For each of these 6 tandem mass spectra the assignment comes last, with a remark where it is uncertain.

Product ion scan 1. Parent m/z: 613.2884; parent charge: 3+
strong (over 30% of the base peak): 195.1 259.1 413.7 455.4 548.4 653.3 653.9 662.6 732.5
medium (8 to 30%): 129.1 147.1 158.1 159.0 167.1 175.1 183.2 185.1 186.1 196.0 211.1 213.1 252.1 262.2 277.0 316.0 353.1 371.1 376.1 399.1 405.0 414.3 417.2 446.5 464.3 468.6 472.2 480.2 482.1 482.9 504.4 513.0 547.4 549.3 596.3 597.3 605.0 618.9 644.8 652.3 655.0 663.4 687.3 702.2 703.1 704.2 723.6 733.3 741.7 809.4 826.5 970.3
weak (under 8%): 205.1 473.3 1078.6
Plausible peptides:
- EM[Oxidation]GTPLADT[Phospho]PTRPVTR (0.99)
Interpreted peaks: 158.1 (y1-NH3) | 175.1 (y1) | 259.1 (b2-H2O or y2-NH3) | 277.0 (b2) | 316.0 (b3-H2O) | 413.7 (y7^2) | 417.2 (b4-H2O) | 455.4 (y8-H3PO4^2) | 472.2 (y4) | 473.3 (y4 isotope) | 504.4 (y8^2) | 513.0 (y9-H3PO4^2) | 548.4 (y10-H3PO4^2) | 605.0 (y11-H3PO4^2) | 653.9 (y11^2) | 702.2 (y12^2) | 732.5 (b13^2) | 826.5 (y7)

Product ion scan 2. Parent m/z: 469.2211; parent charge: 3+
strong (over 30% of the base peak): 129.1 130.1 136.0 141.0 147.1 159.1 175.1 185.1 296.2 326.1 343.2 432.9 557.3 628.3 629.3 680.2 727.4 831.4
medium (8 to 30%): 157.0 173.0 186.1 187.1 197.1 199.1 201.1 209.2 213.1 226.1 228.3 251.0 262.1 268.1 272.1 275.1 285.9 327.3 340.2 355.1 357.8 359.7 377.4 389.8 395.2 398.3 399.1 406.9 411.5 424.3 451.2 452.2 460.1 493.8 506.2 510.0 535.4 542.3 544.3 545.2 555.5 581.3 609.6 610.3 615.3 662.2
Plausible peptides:
- S[Phospho]SESAHVATLPAR (0.65)
- SS[Phospho]ESAHVATLPAR (0.25)
- SSES[Phospho]AHVATLPAR (0.05)
Positional isomers that this scan does not fully resolve.
Interpreted peaks for the first candidate: 157.0 (b2-H3PO4 or y1-H2O) | 175.1 (y1) | 340.2 (b6^2) | 343.2 (y3) | 389.8 (b7^2) | 432.9 (y8^2) | 557.3 (y5) | 628.3 (y6) | 629.3 (y6 isotope) | 680.2 (b7-H3PO4) | 727.4 (y7)

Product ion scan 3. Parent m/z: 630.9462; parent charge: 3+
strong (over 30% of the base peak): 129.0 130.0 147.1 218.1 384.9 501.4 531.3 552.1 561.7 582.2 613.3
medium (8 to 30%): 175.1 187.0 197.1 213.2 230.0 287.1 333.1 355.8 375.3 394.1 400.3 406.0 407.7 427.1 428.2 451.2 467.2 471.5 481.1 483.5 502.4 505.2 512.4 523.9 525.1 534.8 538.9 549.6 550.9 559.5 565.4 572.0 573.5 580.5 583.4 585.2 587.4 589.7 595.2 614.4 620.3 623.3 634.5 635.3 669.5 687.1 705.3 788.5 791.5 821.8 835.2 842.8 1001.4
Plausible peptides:
- AGTKS[Phospho]PAVS[Phospho]PSKASEDAK (0.85)
- AGT[Phospho]KSPAVS[Phospho]PSKASEDAK (0.10)
Positional isomers that this scan does not fully resolve.
Interpreted peaks for the first candidate: 129.0 (b2) | 147.1 (y1) | 218.1 (y2) | 230.0 (b3) | 333.1 (y3) | 467.2 (y9^2) | 501.4 (y10-H3PO4^2) | 587.4 (b12-H3PO4^2) | 595.2 (b7-H3PO4) | 620.3 (y6) | 788.5 (b16-H3PO4^2) | 835.2 (y8) | 1001.4 (y10-H3PO4)

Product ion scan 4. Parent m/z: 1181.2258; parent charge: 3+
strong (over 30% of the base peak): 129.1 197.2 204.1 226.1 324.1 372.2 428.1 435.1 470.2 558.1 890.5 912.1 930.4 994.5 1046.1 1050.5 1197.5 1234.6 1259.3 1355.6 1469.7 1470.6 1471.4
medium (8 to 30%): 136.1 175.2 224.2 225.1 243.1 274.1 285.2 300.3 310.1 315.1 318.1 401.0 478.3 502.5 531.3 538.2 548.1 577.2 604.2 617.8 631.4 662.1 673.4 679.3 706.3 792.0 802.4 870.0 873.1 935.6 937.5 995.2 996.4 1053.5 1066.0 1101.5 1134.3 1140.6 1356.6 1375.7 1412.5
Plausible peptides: no confident match

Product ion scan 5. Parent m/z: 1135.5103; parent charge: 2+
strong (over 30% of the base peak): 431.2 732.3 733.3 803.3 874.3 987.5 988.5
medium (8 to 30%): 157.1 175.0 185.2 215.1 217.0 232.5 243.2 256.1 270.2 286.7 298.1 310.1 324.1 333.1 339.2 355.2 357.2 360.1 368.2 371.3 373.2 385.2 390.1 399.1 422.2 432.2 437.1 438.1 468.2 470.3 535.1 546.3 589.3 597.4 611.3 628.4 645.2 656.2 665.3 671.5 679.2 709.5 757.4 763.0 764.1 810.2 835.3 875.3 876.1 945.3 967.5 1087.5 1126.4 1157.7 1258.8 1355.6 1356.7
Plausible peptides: not identified

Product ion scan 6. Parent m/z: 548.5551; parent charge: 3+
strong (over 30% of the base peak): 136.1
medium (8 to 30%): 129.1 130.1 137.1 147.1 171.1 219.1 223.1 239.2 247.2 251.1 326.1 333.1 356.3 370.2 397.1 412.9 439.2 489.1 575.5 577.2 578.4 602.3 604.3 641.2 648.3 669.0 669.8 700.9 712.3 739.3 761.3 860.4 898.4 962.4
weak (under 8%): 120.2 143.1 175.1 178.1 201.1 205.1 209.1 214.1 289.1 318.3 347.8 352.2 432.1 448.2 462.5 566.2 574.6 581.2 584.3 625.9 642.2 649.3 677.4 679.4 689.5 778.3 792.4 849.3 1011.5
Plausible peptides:
- YST[Phospho]HLHLAEDCM[Oxidation]K (0.90)
- YS[Phospho]THLHLAEDCM[Oxidation]K (0.05)
Positional isomers that this scan does not fully resolve.
Interpreted peaks for the first candidate: 129.1 (y1-H2O) | 136.1 (imm(Y)) | 147.1 (y1) | 223.1 (a2) | 251.1 (b2) | 397.1 (y3) | 432.1 (b3) | 575.5 (b10-H3PO4^2) | 584.3 (b5-H3PO4) | 641.2 (y5) | 648.3 (y11-H3PO4^2) | 712.3 (y6) | 962.4 (y8)

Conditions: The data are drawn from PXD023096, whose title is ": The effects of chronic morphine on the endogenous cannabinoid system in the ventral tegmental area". Material from Rattus norvegicus was analysed. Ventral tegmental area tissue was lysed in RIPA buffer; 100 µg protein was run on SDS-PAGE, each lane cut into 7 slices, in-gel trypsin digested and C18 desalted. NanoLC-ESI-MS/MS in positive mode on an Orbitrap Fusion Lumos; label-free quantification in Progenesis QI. The measurements were made on Orbitrap Fusion Lumos. MS2 resolution: low (0.5 m/z tolerance).